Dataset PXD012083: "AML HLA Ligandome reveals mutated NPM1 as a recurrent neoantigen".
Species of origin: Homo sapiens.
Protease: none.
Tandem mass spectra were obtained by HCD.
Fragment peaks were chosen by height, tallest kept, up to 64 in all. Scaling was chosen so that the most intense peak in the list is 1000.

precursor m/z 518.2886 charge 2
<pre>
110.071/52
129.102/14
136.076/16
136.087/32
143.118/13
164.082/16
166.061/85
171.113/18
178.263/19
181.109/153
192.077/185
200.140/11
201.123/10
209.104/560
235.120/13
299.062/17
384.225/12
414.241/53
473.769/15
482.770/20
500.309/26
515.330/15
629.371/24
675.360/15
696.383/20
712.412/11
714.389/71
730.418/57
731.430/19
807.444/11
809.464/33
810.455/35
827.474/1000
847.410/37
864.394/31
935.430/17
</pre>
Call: AHPTNVQRL - 99%
Modified residues: none | Formula: C44H74N16O13 | Theoretical neutral mass: 1034.5621 Da | Mass error: +0.5 ppm | Matched intensity: 74% | Bonds covered: 5 of 8 | Protein: Catenin beta-1 (CTNNB1, P35222)
Assignments: 827.474 is y7 | 209.104 is b2 | 181.109 is a2 | 730.418 is y6 | 414.241 is y7^2+ | 110.071 is H immonium | 809.464 is y7-18 | 629.371 is y5 | 482.770 is y8^2+ | 696.383 is internal PTNVQR | 473.769 is y8-18^2+ | 515.330 is y4 | 235.120 is internal HP | 712.412 is y6-18